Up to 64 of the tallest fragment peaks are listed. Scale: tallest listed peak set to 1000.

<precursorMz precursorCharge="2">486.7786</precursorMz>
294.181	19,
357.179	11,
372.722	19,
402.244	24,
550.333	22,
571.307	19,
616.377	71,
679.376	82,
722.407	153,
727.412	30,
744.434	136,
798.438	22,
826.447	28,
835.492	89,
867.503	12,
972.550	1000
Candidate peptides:
1. HIVK[Lactyl]EFK, probability 75%
Fragment matches: y2 (294.181); b4 (550.333); b5 (679.376); y5 (722.407); b6 (826.447); y6 (835.492); prec (972.550)

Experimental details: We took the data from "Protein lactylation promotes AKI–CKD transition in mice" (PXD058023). In terms of species, the sample is from Mus musculus. Experimental condition: material: kidney. Proteins were cut into peptides with trypsin. Acquired on timsTOF Pro. Charge deconvolution was applied to those fragments whose charge was readable.